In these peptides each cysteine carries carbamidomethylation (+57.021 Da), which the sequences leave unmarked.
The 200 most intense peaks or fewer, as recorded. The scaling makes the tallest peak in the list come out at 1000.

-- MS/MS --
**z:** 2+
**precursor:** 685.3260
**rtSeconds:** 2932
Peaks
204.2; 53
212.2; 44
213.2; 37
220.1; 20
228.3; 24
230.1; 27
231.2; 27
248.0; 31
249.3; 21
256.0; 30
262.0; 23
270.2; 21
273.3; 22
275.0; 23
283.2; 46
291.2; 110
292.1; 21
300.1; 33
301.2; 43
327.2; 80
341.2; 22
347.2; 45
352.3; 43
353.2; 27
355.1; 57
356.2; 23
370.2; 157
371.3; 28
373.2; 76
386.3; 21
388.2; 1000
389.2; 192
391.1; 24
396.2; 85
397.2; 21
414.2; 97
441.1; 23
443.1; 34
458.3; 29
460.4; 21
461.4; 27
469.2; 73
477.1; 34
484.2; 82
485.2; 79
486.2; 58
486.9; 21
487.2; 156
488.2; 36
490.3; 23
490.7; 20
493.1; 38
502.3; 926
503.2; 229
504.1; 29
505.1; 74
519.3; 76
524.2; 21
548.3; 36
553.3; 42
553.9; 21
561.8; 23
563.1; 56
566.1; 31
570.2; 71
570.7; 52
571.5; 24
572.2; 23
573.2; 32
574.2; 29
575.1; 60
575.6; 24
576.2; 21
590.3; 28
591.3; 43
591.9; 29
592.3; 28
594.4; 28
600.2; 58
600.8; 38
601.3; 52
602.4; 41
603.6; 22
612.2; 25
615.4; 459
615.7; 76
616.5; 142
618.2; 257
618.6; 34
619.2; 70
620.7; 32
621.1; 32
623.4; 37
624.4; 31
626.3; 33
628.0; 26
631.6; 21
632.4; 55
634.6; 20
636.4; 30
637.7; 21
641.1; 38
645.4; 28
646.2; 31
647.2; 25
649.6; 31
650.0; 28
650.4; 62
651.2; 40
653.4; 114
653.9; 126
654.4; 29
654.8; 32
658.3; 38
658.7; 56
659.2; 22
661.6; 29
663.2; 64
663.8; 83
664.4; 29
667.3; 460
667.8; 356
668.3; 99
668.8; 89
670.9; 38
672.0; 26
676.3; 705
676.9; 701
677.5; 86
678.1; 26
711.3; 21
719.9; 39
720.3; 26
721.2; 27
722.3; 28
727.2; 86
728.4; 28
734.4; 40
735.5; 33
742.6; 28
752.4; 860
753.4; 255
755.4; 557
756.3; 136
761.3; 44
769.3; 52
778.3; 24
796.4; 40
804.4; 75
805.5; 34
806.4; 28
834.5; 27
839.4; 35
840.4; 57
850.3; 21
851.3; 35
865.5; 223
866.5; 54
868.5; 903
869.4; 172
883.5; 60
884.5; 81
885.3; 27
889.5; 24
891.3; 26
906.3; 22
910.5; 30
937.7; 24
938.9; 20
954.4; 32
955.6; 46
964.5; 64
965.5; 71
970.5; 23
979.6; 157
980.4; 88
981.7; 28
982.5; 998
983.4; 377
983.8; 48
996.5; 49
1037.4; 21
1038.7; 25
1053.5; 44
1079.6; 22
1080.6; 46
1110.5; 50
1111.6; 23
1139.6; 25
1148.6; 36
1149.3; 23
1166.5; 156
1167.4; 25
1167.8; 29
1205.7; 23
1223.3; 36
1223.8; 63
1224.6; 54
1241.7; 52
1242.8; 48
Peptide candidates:
- [+27.9949]-TTCNLHINPSGK: 85%
- none of these: 15%
Mods: formylation on the N-terminus | Intensity explained: 54% | Cleavages seen: 9 of 11 | Protein: methionine adenosyltransferase (AB1Y20_005107, A0AB34J5M7) | Protein positions: 280-291 | Observed mass: 1368.637 Da | Stretches of unproven order: T1-T2, G11-K12
Fragment ions:
y2	204.2
b2	231.2
y3	291.2
y4-H2O	370.2
y4-H2O M+1	371.3
y4	388.2
y4 M+1	389.2
y5-H2O	484.2
b4-H2O	487.2
y5	502.3
y5 M+1	503.2
a5	590.3
y6	615.4
b5	618.2
precursor-H2O^2	676.3
y7-H2O	734.4
y7	752.4
y7 M+1	753.4
b6	755.4
b6 M+1	756.3
b7-NH3	851.3
y8	865.5
y8 M+1	866.5
b7	868.5
b7 M+1	869.4
b8-H2O	964.5
y9	979.6
y9 M+1	980.4
b8	982.5
b8 M+1	983.4
b10	1166.5
b10 M+1	1167.4

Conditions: The sample was obtained from Prymnesium parvum. Experimental condition: strain: 12B1; material: lyophilized cell pellet; extract: tryptic peptides (urea/SDS lysate). Digest: trypsin. Tandem mass spectra were obtained on Orbitrap Fusion by means of CID fragmentation. Fragment m/z values are accurate only to about 0.5.